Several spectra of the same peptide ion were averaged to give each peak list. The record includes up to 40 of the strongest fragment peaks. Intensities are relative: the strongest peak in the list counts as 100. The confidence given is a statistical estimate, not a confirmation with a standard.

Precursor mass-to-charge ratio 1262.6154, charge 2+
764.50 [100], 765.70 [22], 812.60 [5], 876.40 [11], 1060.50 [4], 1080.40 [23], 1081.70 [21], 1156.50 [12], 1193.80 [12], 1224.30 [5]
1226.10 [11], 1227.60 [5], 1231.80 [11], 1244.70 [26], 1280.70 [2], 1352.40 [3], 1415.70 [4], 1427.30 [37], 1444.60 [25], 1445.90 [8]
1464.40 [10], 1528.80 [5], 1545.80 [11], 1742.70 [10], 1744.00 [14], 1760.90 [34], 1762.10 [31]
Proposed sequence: NVTIEC[Carbamidomethyl]LTEIASLTSQPQYNDK (good, 90%)
Theoretical neutral mass: 2523.2163 Da
Matched intensity: 69%
Order taken from the database: N1-E9, I10-A11, S15-Q16, P17-K22
Identified fragments: {"y6": 764.50, "y9": 1080.40, "y10": 1193.80, "y11": 1280.70, "b9": 1060.50, "b11": 1244.70, "b13": 1444.60, "b14": 1545.80, "b16": 1760.90, "b7-18": 812.60, "b10-17": 1156.50, "b11-17": 1227.60, "b14-17": 1528.80, "b16-18": 1742.70, "b16-17": 1744.00, "b16 iso1": 1762.10}

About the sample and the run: Sample from Schizosaccharomyces pombe. Method used for fragmentation: CID. MS2 resolution: low (0.5 m/z tolerance).